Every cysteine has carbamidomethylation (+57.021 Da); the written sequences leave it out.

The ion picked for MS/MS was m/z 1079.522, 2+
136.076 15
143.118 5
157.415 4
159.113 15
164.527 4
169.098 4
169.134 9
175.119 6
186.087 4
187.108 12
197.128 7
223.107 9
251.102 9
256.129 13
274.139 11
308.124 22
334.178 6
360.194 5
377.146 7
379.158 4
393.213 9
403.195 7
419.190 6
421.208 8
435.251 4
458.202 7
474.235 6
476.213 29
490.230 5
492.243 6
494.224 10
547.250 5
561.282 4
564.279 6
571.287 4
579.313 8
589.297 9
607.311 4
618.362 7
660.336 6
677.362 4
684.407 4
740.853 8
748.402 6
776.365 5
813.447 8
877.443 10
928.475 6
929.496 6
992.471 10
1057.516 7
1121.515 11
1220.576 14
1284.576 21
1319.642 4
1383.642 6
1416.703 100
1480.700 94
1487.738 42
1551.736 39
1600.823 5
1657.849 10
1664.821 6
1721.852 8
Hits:
1) SVSYGIAPVYEDEALEM[Oxidation]LR: confident, 99%
PTMs: oxidation on M17 | Calculated monoisotopic mass: 2157.0300 Da | Backbone bonds with an ion: 15 of 18 | Order not shown by the fragments: S1-V2, E16-L18
Assignments: 1416.70 y12-CH4SO | 1480.70 y12 | 1487.74 y13-CH4SO | 1551.74 y13 | 476.21 b5-H2O | 308.12 int SYG | 1284.58 y10 | 159.11 a2 | 136.08 imm(Y) | 1220.58 y10-CH4SO | 256.13 b3-H2O | 187.11 b2 | 1121.52 y9 | 274.14 b3 | 494.22 b5 | 877.44 y7 | 992.47 y8 | 1657.85 y15-CH4SO | 169.13 int PV-CO | 251.10 int SY | 589.30 b6-H2O | 223.11 int SY-CO | 813.45 y7-CH4SO | 740.85 y12++ | 1721.85 y15 | 579.31 a6 | 421.21 int SYGI | 197.13 int PV | 1057.52 y9-CH4SO | 660.34 b7-H2O | 748.40 y6 | 334.18 int YGI | 419.19 b4-H2O | 564.28 y4 | 1664.82 y14 | 928.48 y8-CH4SO | 1383.64 y11 | 175.12 y1 | 547.25 y4-NH3 | 1600.82 y14-CH4SO | 360.19 int PVY | 776.37 y13++ | 684.41 y6-CH4SO | 677.36 y5 | 607.31 b6 | 1319.64 y11-CH4SO | 169.10 b2-H2O

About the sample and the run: Experimental condition: organism: Metallosphaera javensis; material: whole cells; treatment: none (host monoculture). Enzyme used for proteolysis: trypsin. Peptides were fragmented with HCD and the spectra were recorded on Orbitrap Exploris 480.